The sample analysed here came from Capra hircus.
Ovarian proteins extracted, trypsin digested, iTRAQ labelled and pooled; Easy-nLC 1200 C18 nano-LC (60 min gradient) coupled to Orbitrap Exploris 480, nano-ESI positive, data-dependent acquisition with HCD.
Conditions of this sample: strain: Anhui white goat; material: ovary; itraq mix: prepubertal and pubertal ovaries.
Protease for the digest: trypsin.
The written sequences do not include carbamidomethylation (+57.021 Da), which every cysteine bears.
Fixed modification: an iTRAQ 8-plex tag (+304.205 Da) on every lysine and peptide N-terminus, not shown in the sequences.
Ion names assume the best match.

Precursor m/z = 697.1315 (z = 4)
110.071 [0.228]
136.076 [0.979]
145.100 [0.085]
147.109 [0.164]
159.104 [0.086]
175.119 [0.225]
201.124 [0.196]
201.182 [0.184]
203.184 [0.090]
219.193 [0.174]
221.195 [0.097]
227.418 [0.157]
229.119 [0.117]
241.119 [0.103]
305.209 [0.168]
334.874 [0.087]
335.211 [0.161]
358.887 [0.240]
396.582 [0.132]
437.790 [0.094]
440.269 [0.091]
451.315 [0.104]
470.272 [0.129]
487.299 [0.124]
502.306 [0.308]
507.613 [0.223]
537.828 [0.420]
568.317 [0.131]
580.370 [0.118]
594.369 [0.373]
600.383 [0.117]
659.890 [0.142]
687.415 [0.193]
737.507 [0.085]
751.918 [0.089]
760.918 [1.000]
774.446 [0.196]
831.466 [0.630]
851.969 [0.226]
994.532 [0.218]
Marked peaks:
mz,ion
175.119,y1 +R
487.299,y4 +QAL
600.383,y5 +I
687.415,y6 +S
774.446,y7 +S
831.466,y8 +G
994.532,y9 +Y
737.507,b1 +K
437.790,b2++ +H
502.306,b3++ +E
335.211,b3+++
537.828,b4++ +A
358.887,b4+++
594.369,b5++ +L
396.582,b5+++
659.890,b6++ +M
440.269,b6+++
760.918,b8++ +SD
507.613,b8+++
470.272,y4-NH3
751.918,b8-H2O++
851.969,b10-H2O++
201.124,int(LS)
229.119,int(DL)
110.071,immonium H
136.076,immonium Y
305.209,tag ion
Leading candidate: KHEALMSDLSAYGSSIQALR 99%
PTMs: only the fixed ones | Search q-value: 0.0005 | Precursor neutral mass: 2784.497 Da